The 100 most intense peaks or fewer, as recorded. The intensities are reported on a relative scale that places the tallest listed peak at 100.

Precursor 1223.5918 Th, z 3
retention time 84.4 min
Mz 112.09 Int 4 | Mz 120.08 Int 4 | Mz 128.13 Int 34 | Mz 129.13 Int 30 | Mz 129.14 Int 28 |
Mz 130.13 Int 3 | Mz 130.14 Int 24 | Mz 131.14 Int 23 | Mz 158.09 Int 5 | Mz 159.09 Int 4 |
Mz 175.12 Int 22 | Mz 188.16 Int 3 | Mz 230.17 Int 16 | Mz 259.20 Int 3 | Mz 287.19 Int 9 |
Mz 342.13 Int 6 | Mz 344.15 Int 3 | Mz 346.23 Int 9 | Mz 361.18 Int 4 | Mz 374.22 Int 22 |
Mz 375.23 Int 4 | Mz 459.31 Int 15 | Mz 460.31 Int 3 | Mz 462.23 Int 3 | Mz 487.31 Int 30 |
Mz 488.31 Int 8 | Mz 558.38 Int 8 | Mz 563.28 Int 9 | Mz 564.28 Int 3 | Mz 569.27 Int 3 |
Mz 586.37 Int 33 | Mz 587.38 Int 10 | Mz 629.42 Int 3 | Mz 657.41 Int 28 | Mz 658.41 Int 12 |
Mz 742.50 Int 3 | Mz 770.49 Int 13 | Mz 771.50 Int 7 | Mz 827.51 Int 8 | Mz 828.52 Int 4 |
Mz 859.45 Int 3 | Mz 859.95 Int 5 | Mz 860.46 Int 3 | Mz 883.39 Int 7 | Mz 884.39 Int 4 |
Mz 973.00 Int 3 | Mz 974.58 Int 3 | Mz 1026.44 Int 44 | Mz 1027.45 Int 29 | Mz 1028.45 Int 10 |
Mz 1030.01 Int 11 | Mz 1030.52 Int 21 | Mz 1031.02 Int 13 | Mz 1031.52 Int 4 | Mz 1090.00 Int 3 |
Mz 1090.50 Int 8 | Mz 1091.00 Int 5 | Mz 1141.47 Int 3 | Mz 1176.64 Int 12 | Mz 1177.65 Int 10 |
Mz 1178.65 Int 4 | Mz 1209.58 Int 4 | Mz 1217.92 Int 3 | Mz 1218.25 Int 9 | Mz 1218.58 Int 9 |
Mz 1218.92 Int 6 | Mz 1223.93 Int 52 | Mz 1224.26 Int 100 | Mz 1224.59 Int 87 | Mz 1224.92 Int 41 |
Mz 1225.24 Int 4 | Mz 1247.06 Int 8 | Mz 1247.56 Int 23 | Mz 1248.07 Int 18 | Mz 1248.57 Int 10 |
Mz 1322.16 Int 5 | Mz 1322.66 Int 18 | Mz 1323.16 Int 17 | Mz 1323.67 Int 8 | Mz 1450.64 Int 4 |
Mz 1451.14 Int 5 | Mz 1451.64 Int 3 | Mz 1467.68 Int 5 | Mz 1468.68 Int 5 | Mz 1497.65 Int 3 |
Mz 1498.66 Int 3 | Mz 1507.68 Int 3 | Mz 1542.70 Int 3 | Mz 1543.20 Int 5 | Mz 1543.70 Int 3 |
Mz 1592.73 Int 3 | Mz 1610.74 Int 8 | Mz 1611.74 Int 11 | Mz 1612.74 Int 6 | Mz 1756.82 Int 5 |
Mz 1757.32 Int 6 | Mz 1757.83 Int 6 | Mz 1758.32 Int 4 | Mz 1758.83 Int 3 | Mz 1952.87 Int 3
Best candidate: [TMT6plex]-GSLVALGFSDGQEARPEDIGWLN[Deamidated]GYNETTGER (prob. 0.99)
PTMs: a TMT 6/10/11-plex tag on the N-terminus and deamidation on N23
Monoisotopic mass: 3667.7593 Da
Intensity explained: 61%
Precursor neutral mass: 3667.754 Da
Order taken from the database: S9-D10, G11-E13, A14-R15, P16-D18, G20-L22, G24-E27, G30-E31
Peak labels: 1026.44 = y9, 128.13 = reporter, 586.37 = b4, 129.13 = reporter, 487.31 = b3, 1027.45 = y9 isotope, 657.41 = b5, 129.14 = reporter, 130.14 = reporter, 131.14 = reporter, 175.12 = y1, 374.22 = b2, 1030.52 = b18^2+ isotope, 230.17 = cleaved tag, 459.31 = a3, 770.49 = b6, 1031.02 = b18^2+ 2nd isotope, 658.41 = b5 isotope, 1176.64 = b10, 1611.74 = y14 isotope, 1030.01 = b18^2+, 1177.65 = b10 isotope, 587.38 = b4 isotope, 1028.45 = y9 2nd isotope, 1218.58 = prec-NH3^3+ 2nd isotope, 1218.25 = prec-NH3^3+ isotope, 346.23 = a2, 563.28 = y5, 287.19 = b1, 488.31 = b3 isotope, 1090.50 = y19^2+ isotope, 827.51 = b7, 558.38 = a4, 1610.74 = y14, 1247.06 = y22^2+, 771.50 = b6 isotope, 1218.92 = prec-NH3^3+ 3rd isotope, 1612.74 = y14 2nd isotope, 342.13 = int PED, 1091.00 = y19^2+ 2nd isotope, 859.95 = b15^2+ isotope, 158.09 = y1-NH3, 1322.16 = b23^2+, 828.52 = b7 isotope, 120.08 = immonium F, 1031.52 = b18^2+ 3rd isotope, 375.23 = b2 isotope, 159.09 = immonium W, 1178.65 = b10 2nd isotope, 361.18 = y3, 112.09 = immonium R-NH3, 1090.00 = y19^2+, 859.45 = b15^2+, 462.23 = y4, 1498.66 = y13 isotope, 130.13 = reporter, 564.28 = y5 isotope, 259.20 = a1, 974.58 = b8, 1217.92 = prec-NH3^3+, 629.42 = a5, 344.15 = y3-NH3, 460.31 = a3 isotope, 1141.47 = y10, 1497.65 = y13, 860.46 = b15^2+ 2nd isotope, 742.50 = a6

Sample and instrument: Sample origin: Mus musculus. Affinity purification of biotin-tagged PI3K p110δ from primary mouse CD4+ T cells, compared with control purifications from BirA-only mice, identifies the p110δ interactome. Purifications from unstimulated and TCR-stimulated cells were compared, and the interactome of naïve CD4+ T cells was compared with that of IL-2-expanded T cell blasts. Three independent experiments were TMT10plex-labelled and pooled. The sample: material: CD4+ T cell blasts; extract: streptavidin affinity purification; mixed: p110δ-AviTag vs control pull-down, unstimulated vs TCR-stimulated. Digestion: trypsin. Setup: Q Exactive Plus, HCD.